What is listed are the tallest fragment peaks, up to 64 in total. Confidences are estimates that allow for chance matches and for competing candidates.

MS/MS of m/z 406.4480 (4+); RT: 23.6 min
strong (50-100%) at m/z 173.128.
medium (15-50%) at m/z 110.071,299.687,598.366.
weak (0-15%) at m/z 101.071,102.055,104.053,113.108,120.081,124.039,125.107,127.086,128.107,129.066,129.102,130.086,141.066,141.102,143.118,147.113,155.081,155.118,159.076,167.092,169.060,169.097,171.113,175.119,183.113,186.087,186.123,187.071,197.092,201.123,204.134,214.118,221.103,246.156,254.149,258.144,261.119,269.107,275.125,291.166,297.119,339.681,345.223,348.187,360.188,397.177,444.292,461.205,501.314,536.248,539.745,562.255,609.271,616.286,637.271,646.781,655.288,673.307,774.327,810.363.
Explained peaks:
173.128  a2
110.071  Imm-H
187.071  int(GE)
201.123  b2
159.076  int(GE-CO)
673.307  y6
655.288  y12++
129.102  y1-H2O
348.187  y4
562.255  y10++
130.086  y1-NH3
536.248  y5
102.055  Imm-E
810.363  y7
291.166  y3
186.087  int(GQ)
101.071  Imm-Q
147.113  y1
183.113  b2-H2O
169.060  int(GE-H2O)
171.113  int(IG)
461.205  y8-NH3++
104.053  Imm-M
397.177  y7-NH3++
143.118  int(IG-CO)
275.125  int(HH)
258.144  int(SIG)
Best candidate: LSIGEGQQHHM(+57.02)GGSK
Match probability: 50%
Lower-ranked matches: LSIGEGQQHH(+57.02)MGGSK - 15%; LSIGEGQQH(+57.02)HMGGSK - 10%; other - 25%
Localization is not certain.
Observed mass: 1621.763 Da

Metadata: Source species: Mus musculus. The study used heparin affinity proteomics to identify heparin-binding proteins in pancreas and plasma of normal mice and mice with caerulein-induced acute pancreatitis. This dataset covers the heparin-bound fraction of plasma from normal mice and mice with acute pancreatitis. Sample conditions: strain: CD1; material: plasma; extract: heparin-bound fraction; health: normal pancreas. Protease: trypsin. Which instrument? Q Exactive.